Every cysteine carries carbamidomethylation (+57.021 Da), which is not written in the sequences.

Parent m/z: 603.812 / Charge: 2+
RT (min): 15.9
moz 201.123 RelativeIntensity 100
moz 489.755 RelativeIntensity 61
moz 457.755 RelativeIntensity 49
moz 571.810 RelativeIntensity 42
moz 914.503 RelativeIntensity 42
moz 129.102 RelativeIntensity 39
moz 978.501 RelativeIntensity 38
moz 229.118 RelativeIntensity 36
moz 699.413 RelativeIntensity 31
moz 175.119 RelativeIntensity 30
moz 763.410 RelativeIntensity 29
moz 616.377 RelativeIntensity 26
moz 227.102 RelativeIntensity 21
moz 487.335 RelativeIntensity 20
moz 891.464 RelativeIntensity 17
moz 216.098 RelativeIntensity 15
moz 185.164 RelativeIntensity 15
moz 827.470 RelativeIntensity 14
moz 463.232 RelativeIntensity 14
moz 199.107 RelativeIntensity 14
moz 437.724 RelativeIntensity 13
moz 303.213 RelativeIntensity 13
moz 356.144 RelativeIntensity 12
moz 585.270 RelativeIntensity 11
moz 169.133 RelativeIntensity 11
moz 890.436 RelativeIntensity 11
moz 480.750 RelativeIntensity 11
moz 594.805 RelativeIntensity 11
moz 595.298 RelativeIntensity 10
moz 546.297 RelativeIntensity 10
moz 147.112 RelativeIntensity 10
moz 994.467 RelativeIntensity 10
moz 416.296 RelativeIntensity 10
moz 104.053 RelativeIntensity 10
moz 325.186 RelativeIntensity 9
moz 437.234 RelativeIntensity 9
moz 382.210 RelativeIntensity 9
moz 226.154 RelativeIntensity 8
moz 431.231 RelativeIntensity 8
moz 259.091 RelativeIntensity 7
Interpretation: DLSQM(ox)EALKR
Probability correct: 99%
Lower-ranked matches: none close
Bonds covered: 9 of 9 | Species: Homo sapiens | Order taken from the database: none
Assigned peaks: 104.053 Imm-M, 175.119 y1, 201.123 a2, 216.098 int SQ, 229.118 b2, 303.213 y2, 382.210 y6++, 416.296 y3, 437.234 y7-H2O++, 437.724 y7-NH3++, 457.755 y8-CH4SO++, 480.750 y8-H2O++, 487.335 y4, 489.755 y8++, 546.297 y9++, 571.810 prec-CH4SO++, 594.805 prec-H2O++, 595.298 prec-NH3++, 616.377 y5, 699.413 y6-CH4SO, 763.410 y6, 827.470 y7-CH4SO, 891.464 y7, 914.503 y8-CH4SO, 978.501 y8

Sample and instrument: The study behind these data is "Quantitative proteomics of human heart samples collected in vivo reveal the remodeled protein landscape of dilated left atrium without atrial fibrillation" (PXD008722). The biological source of the sample is Homo sapiens. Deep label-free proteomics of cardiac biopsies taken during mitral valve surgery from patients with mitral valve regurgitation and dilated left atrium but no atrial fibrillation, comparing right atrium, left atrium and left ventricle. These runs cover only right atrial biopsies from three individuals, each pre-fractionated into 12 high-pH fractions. Sample details: material: right atrium biopsy; clinical group: mitral valve regurgitation; fraction: 9. Peptides were generated by digestion with trypsin. Which instrument and fragmentation? Q Exactive and HCD.